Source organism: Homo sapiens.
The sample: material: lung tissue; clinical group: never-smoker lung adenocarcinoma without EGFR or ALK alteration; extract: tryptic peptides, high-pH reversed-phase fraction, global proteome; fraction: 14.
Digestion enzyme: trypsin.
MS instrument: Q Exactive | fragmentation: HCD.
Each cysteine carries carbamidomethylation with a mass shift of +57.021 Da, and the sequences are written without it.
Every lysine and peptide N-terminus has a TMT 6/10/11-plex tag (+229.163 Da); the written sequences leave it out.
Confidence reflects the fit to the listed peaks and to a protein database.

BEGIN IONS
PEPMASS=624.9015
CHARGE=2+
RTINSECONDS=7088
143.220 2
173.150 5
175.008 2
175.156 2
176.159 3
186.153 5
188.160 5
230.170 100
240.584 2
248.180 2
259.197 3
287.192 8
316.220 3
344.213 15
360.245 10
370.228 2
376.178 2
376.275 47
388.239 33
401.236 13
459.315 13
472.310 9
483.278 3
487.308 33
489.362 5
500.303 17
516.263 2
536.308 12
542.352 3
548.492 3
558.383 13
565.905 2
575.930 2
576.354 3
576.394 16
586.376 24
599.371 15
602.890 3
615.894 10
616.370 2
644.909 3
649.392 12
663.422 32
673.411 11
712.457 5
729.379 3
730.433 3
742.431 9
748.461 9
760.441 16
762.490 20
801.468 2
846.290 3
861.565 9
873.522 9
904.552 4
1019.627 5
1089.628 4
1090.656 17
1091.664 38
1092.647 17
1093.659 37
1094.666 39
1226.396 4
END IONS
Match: GTVVSSIK (99%)
Modified residues: only the fixed ones; Monoisotopic mass: 1247.7855 Da; Mass error: +2.4 ppm; Intensity explained: 55%; Protein: Synaptopodin-2 (SYNPO2, Q9UMS6); Residues: 800-807; Taxon: Homo sapiens; Order taken from the database: none
Labelled peaks: 376.275 is y1 +K, 489.362 is y2 +I, 576.394 is y3 +S, 663.422 is y4 +S, 762.490 is y5 +V, 861.565 is y6 +V, 287.192 is b1 +G, 388.239 is b2 +T, 487.308 is b3 +V, 586.376 is b4 +V, 673.411 is b5 +S, 760.441 is b6 +S, 873.522 is b7 +I, 558.383 is y3-H2O, 370.228 is b2-H2O, 742.431 is b6-H2O, 259.197 is a1, 360.245 is a2, 459.315 is a3, 615.894 is precursor-H2O²⁺, 230.170 is whole tag
Likely interfering peptide: NGVVLCK, charge 2, m/z 624.38; its peaks: 401.236 is b2, 500.303 is b3, 536.308 is y2, 599.371 is b4, 649.392 is y3, 712.457 is b5, 748.461 is y4, 904.552 is y6